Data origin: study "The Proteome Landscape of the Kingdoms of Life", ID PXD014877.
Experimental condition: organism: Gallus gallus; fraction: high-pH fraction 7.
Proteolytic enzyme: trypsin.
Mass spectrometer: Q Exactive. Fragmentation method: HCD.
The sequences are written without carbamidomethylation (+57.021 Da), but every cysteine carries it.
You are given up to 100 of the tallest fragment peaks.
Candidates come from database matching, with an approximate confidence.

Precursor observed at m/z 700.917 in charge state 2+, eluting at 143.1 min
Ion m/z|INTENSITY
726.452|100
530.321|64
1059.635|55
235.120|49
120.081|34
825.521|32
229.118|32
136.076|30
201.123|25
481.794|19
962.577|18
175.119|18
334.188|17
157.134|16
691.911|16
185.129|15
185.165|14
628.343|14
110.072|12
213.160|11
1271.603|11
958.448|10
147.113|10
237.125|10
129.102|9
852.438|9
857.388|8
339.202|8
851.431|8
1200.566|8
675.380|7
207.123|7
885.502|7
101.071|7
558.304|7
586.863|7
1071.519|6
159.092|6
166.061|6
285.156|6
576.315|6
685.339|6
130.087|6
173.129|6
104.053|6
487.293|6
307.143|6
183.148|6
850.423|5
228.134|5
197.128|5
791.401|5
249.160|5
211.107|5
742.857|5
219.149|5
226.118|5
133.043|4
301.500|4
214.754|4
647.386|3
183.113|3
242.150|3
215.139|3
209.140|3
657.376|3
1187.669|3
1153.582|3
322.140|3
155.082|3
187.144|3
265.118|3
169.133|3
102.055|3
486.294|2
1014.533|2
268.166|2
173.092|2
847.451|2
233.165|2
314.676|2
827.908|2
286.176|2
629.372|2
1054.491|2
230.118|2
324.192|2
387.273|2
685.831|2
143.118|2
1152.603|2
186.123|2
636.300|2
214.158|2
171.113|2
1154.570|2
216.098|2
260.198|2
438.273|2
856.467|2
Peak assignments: y(1) +R (175.12), y(3) +VI (387.27), y(6) +PLE (726.45), y(7) +V (825.52), y(8) +H (962.58), y(8)²⁺ (481.79), y(9) +P (1059.64), y(9)²⁺ (530.32), y(10)²⁺ +L (586.86), b(2) +EV (229.12), b(5) +LPH (576.32), b(6) +V (675.38), b(2)-H2O (211.11), b(3)-H2O (324.19), b(5)-H2O (558.30), b(6)-H2O (657.38), a(1) (102.06), a(2) (201.12), a(6) (647.39), parent-H2O²⁺ (691.91), internal-VP-CO (169.13), internal-VL-CO (185.17), internal-VP (197.13), internal-PH-CO (207.12), internal-VL (213.16), internal-PH (235.12), internal-PHV (334.19), immonium H (110.07)
Candidate: EVLPHVPLEVIR
Confidence: high
Close rivals: none
Matched intensity: 57%
Taxon: Gallus gallus
Measured neutral mass: 1399.819 Da
Likely interfering peptide: LATYGINVAELTGDHQLCK (3+), giving y(1) (147.11), b(2) (185.13), b(3) (286.18), y(2) (307.14), y(8) (958.45), y(10) (1200.57), y(11) (1271.60)